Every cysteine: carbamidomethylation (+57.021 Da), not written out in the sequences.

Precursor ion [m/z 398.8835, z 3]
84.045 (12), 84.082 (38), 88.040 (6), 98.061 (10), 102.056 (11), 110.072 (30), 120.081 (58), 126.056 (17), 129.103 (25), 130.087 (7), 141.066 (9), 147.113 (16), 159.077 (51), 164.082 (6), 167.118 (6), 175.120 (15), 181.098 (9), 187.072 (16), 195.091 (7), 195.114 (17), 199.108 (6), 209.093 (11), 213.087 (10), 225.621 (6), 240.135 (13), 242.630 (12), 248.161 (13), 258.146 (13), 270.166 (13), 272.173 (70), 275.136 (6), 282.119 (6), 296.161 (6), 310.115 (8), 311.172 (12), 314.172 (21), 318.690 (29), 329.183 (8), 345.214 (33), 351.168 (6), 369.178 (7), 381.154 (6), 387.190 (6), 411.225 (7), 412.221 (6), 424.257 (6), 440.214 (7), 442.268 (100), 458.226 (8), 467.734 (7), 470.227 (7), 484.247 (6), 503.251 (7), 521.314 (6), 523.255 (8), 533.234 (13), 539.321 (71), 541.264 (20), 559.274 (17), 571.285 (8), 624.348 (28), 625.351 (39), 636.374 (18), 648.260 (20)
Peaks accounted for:
- y1 +K, 147.113
- y2 +T, 248.161
- y3 +P, 345.214
- y4 +P, 442.268
- y5 +P, 539.321
- y5²⁺, 270.166
- y6 +P, 636.374
- y6²⁺, 318.690
- b2 +EK, 258.146
- b3 +E, 387.190
- b5 +TA, 559.274
- y1-H2O, 129.103
- y1-NH3, 130.087
- y4-H2O, 424.257
- y5-H2O, 521.314
- b2-H2O, 240.135
- b3-H2O, 369.178
- b4-H2O, 470.227
- b5-H2O, 541.264
- a1, 102.056
- PPT internal, 296.161
- imm(E-H2O), 84.045
- imm(K-NH3), 84.082
ID: EKETAPPPPTK [0.99]
Elemental formula: C53H87N13O18 | Calculated monoisotopic mass: 1193.6292 Da | Bond coverage: 8 of 10

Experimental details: Sample from Fusarium graminearum. Sample conditions: extract: stress granule-enriched fraction. Protein cleavage by trypsin. The instrument was Q Exactive.